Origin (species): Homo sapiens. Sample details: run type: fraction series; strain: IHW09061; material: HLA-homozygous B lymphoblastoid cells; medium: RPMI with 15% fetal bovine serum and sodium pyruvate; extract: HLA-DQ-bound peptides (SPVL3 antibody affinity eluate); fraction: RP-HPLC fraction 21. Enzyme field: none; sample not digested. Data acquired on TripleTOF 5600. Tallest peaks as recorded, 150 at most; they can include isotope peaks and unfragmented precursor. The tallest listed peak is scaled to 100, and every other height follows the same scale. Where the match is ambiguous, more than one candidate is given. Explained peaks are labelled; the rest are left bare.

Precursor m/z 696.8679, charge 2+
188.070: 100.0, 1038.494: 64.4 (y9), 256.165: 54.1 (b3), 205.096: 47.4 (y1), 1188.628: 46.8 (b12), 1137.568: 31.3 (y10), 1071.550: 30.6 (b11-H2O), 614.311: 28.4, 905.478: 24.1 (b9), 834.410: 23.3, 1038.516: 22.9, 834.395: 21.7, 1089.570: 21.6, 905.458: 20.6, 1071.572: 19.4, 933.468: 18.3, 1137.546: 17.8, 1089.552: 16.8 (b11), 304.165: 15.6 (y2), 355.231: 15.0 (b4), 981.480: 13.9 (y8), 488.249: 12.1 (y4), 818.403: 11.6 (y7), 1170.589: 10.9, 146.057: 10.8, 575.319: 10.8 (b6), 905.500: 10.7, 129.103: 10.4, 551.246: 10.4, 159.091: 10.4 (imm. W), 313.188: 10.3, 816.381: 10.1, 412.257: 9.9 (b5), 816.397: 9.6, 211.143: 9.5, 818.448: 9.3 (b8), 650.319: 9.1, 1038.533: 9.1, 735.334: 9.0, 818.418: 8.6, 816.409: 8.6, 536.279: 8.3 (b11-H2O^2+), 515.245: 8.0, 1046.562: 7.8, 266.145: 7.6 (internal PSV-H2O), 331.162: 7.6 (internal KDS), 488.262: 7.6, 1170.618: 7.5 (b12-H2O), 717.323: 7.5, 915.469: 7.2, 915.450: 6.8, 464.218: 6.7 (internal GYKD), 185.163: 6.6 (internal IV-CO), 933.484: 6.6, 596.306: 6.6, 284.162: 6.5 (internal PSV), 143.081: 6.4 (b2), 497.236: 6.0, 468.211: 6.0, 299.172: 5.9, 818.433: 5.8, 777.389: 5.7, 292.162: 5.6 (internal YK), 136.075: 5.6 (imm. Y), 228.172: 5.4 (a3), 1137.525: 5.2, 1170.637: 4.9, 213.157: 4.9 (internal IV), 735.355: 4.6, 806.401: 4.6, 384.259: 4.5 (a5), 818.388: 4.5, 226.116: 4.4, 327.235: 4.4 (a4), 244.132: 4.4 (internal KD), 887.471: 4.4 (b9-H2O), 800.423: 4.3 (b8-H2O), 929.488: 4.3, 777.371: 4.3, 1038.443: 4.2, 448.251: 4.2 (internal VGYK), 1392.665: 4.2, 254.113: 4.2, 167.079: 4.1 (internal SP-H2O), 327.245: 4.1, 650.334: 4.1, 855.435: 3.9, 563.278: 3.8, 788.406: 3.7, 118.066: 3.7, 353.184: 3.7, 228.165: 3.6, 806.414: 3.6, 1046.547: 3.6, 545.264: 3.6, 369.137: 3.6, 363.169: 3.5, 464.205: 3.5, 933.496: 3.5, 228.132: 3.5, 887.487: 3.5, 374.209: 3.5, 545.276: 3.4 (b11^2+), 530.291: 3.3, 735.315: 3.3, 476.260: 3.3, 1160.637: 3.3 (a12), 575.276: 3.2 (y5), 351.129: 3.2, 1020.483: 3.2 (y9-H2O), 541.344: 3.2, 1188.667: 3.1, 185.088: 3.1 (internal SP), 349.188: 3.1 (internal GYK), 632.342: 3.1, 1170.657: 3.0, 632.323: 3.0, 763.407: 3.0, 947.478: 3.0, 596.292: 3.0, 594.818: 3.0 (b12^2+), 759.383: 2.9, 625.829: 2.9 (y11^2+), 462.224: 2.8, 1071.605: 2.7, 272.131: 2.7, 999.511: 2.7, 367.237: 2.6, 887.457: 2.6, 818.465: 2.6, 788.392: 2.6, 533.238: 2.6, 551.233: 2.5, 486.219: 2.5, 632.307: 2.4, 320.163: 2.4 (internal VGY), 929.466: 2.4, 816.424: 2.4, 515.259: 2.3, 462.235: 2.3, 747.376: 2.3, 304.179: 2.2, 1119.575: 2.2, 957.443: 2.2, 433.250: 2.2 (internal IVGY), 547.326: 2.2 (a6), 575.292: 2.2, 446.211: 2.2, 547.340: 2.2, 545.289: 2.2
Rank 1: AAIVGYKDSPSVW (99%)
Modified residues: none; Molecular formula: C65H97N15O19; Calculated mass: 1391.7085 Da